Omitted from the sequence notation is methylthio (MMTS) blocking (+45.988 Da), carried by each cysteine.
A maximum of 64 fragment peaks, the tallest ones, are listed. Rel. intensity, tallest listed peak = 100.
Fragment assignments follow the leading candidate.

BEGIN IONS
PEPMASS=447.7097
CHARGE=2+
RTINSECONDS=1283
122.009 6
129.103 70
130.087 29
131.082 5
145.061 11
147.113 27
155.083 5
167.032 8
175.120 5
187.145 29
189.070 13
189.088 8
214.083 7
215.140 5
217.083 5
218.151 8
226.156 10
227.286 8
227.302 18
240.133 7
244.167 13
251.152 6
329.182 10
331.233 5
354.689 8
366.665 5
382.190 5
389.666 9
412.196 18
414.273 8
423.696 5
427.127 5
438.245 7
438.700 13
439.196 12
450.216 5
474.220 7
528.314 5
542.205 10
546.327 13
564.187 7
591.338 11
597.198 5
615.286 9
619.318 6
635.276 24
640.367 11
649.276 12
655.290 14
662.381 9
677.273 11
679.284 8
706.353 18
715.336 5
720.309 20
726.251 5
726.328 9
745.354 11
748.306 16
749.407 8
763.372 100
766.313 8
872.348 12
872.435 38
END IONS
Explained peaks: 129.10 is y1-H2O; 130.09 is y1-NH3; 147.11 is y1; 189.07 is b2; 218.15 is y2; 331.23 is y3; 382.19 is y7 2+; 427.13 is b4; 438.70 is parent-H2O 2+; 439.20 is parent-NH3 2+; 564.19 is b5; 619.32 is y5; 649.28 is a6; 677.27 is b6; 706.35 is y6; 720.31 is a7; 745.35 is y7-H2O; 748.31 is b7; 763.37 is y7
Best hit: MGSEHLAK with a sodium ion in place of a proton (+21.982 Da); the site is not settled
Confidence in the match: high, 90%
Measured neutral mass: 893.405 Da

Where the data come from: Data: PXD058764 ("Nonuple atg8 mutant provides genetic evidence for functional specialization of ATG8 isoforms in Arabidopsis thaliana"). Sample: Arabidopsis thaliana. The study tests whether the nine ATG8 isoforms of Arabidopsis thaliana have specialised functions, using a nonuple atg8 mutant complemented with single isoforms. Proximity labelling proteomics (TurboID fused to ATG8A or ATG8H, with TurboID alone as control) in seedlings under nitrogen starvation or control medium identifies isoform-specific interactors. The sample: strain: Col-0; material: seedlings, 7-day-old; extract: streptavidin pull-down of biotinylated proteins, on-bead trypsin digest. The digest was prepared with trypsin. Mass spectrometer: Orbitrap Exploris 480. Fragmentation method: HCD.